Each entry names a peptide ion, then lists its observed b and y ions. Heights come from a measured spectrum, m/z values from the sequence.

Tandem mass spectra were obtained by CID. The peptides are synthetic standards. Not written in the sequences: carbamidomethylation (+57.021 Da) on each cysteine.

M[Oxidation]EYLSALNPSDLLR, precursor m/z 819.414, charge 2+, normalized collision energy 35
1490.785|0.01 <y13>;
1463.709|0.05 <b13>;
1361.742|0.07 <y12>;
1350.625|0.02 <b12>;
1237.541|0.03 <b11>;
1198.679|0.23 <y11>;
1122.514|0.01 <b10>;
1085.595|0.58 <y10>;
1035.482|0.01 <b9>;
998.563|0.28 <y9>;
938.429|0.31 <b8>;
927.526|0.43 <y8>;
824.386|0.03 <b7>;
814.442|0.09 <y7>;
745.896|0.01 <y13++>;
711.302|0.15 <b6>;
700.399|1.00 <y6>;
681.375|0.02 <y12++>;
640.265|0.08 <b5>;
603.346|0.05 <y5>;
553.233|0.14 <b4>;
543.301|0.01 <y10++>;
516.314|0.04 <y4>;
464.267|0.01 <y8++>;
440.149|0.30 <b3>;
401.287|0.10 <y3>;
288.203|0.02 <y2>;
277.085|0.06 <b2>

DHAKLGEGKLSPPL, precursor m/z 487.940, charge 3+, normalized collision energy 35
1136.606|0.01 <b11>;
1049.574|0.01 <b10>;
1010.588|0.05 <y10>;
936.490|0.01 <b9>;
897.504|0.06 <y9>;
840.483|0.02 <y8>;
808.395|0.01 <b8>;
751.373|0.05 <b7>;
711.440|0.17 <y7>;
673.893|0.06 <y13++>;
665.859|0.25 <b13++>;
654.419|0.02 <y6>;
622.331|0.08 <b6>;
617.333|0.97 <b12++>;
605.364|0.76 <y12++>;
569.845|0.26 <y11++>;
568.807|0.95 <b11++>;
565.309|0.13 <b5>;
525.291|0.09 <b10++>;
505.798|0.01 <y10++>;
452.225|0.12 <b4>;
420.745|0.13 <y8++>;
413.239|0.10 <y4>;
404.701|0.04 <b8++>;
376.190|0.04 <b7++>;
356.224|0.05 <y7++>;
326.207|1.00 <y3>;
324.130|0.15 <b3>;
311.669|0.08 <b6++>;
283.158|0.03 <b5++>;
253.093|0.63 <b2>;
229.155|0.80 <y2>

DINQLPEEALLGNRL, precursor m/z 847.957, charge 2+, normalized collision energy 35
1579.880|0.01 <y14>;
1563.812|0.01 <b14>;
1466.796|0.02 <y13>;
1407.711|0.02 <b13>;
1352.753|0.04 <y12>;
1293.668|0.03 <b12>;
1236.647|0.18 <b11>;
1224.695|0.17 <y11>;
1123.563|0.14 <b10>;
1111.611|1.00 <y10>;
1014.558|0.03 <y9>;
1010.479|0.11 <b9>;
939.442|0.03 <b8>;
885.515|0.04 <y8>;
810.399|0.21 <b7>;
790.444|0.36 <y14++>;
782.410|0.87 <b14++>;
756.473|0.09 <y7>;
733.902|0.21 <y13++>;
685.436|0.14 <y6>;
681.357|0.06 <b6>;
676.880|0.04 <y12++>;
612.851|0.04 <y11++>;
584.304|0.20 <b5>;
572.352|0.17 <y5>;
556.309|0.05 <y10++>;
471.220|0.09 <b4>;
459.267|0.23 <y4>;
443.261|0.03 <y8++>;
402.246|0.02 <y3>;
343.161|0.05 <b3>;
288.203|0.02 <y2>;
229.118|0.01 <b2>

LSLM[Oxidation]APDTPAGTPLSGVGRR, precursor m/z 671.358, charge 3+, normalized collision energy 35
1525.757|0.01 <b16>;
1381.703|0.01 <b14>;
1171.566|0.01 <b12>;
1070.607|0.01 <y11>;
1070.519|0.01 <b11>;
1013.497|0.01 <b10>;
999.569|0.01 <y10>;
949.991|0.03 <y19++>;
942.548|0.01 <y9>;
942.460|0.01 <b9>;
919.477|0.01 <b19++>;
906.475|0.06 <y18++>;
849.933|0.30 <y17++>;
845.407|0.01 <b8>;
841.500|0.01 <y8>;
776.416|0.49 <y16++>;
744.448|0.01 <y7>;
744.360|0.01 <b7>;
740.897|1.00 <y15++>;
692.371|0.03 <y14++>;
634.857|0.11 <y13++>;
631.363|0.01 <y6>;
629.333|0.01 <b6>;
584.333|0.06 <y12++>;
544.331|0.01 <y5>;
535.807|0.01 <y11++>;
532.280|0.08 <b5>;
500.288|0.01 <y10++>;
487.310|0.01 <y4>;
471.778|0.01 <y9++>;
461.243|0.04 <b4>;
421.254|0.01 <y8++>;
388.242|0.01 <y3>;
331.220|0.01 <y2>;
316.185|0.01 <y6++>;
314.207|0.01 <b3>;
244.159|0.01 <y4++>;
201.123|0.01 <b2>

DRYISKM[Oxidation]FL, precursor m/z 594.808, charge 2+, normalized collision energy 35
1057.514|0.01 <b8>;
917.480|0.05 <y7>;
910.445|0.20 <b7>;
763.410|1.00 <b6>;
754.417|0.02 <y6>;
641.333|0.15 <y5>;
635.315|0.19 <b5>;
554.301|0.34 <y4>;
548.283|0.49 <b4>;
537.294|0.95 <y8++>;
529.260|0.45 <b8++>;
459.244|0.01 <y7++>;
455.726|0.16 <b7++>;
435.199|0.05 <b3>;
426.206|0.18 <y3>;
382.208|0.01 <b6++>;
377.712|0.01 <y6++>;
321.170|0.01 <y5++>;
318.161|0.01 <b5++>;
279.170|0.18 <y2>;
274.645|0.01 <b4++>;
272.135|0.06 <b2>

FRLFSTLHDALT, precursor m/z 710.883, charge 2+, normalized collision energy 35
1301.700|0.01 <b11>;
1273.690|0.01 <y11>;
1188.616|0.01 <b10>;
1117.589|0.02 <y10>;
1117.579|0.02 <b9>;
1004.505|0.01 <y9>;
1002.552|0.05 <b8>;
865.493|0.09 <b7>;
857.436|0.01 <y8>;
770.404|0.01 <y7>;
752.409|0.02 <b6>;
669.357|0.02 <y6>;
651.361|1.00 <b5>;
651.354|1.00 <b11++>;
637.349|0.15 <y11++>;
594.812|0.89 <b10++>;
564.329|0.03 <b4>;
559.298|0.19 <y10++>;
559.293|0.19 <b9++>;
556.273|0.04 <y5>;
501.780|0.04 <b8++>;
433.250|0.01 <b7++>;
429.222|0.01 <y8++>;
419.214|0.01 <y4>;
417.261|0.01 <b3>;
335.182|0.01 <y6++>;
304.187|0.01 <y3>;
304.177|0.01 <b2>;
233.150|0.01 <y2>

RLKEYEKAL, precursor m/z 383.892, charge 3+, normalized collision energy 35
993.562|0.01 <y8>;
880.477|0.01 <y7>;
819.436|0.07 <b6>;
752.383|0.05 <y6>;
690.393|0.02 <b5>;
623.340|0.35 <y5>;
527.330|1.00 <b4>;
509.788|0.58 <b8++>;
497.284|0.03 <y8++>;
474.269|0.66 <b7++>;
460.277|0.31 <y4>;
440.742|0.04 <y7++>;
410.222|0.03 <b6++>;
398.287|0.68 <b3>;
376.695|0.02 <y6++>;
345.700|0.18 <b5++>;
331.234|0.55 <y3>;
312.174|0.18 <y5++>;
270.192|0.32 <b2>;
264.169|0.47 <b4++>;
203.139|0.15 <y2>;
199.647|0.02 <b3++>;
166.121|0.02 <y3++>;
132.102|0.23 <y1>